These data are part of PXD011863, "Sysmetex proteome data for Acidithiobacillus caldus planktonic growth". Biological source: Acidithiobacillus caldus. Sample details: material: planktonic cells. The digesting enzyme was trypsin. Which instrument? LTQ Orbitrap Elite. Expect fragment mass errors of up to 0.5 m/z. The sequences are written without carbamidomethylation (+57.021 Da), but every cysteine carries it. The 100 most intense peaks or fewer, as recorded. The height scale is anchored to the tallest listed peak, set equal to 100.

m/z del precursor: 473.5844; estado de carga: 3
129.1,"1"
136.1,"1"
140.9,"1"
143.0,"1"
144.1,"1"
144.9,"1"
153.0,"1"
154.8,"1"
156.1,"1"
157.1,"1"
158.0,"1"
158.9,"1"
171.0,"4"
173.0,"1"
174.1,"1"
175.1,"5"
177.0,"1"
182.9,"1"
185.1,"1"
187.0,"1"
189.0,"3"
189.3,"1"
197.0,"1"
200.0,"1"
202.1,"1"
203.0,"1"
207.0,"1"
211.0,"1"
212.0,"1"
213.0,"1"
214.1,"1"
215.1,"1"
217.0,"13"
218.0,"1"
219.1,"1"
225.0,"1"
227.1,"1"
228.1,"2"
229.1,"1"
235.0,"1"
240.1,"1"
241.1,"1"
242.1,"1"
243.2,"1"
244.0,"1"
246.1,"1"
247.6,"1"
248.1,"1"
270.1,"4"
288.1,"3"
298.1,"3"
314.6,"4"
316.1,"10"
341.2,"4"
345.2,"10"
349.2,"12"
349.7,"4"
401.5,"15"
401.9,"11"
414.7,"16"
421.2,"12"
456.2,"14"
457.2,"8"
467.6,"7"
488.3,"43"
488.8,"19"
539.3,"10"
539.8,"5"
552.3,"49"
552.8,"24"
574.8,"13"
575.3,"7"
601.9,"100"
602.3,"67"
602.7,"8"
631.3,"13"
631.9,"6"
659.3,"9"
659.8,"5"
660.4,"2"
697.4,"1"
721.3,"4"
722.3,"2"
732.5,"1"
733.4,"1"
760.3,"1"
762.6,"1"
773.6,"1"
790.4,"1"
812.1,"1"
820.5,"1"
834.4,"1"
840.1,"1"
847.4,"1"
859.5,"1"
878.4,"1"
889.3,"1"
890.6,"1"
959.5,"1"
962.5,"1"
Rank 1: TDVQFSIPARER [very high]
Error: -0.0 ppm
Intensity explained: 49%
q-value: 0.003
Observed mass: 1417.731 Da
What each peak is: 175.1 -> y1 | 189.0 -> a2 | 217.0 -> b2 | 288.1 -> a3 | 298.1 -> b3-H2O | 314.6 -> y5^2 | 316.1 -> b3 | 401.5 -> y10^3 | 414.7 -> y7^2 | 467.6 -> p-H2O^3 | 488.3 -> y8^2 | 552.3 -> y9^2 | 601.9 -> y10^2 | 659.3 -> y11^2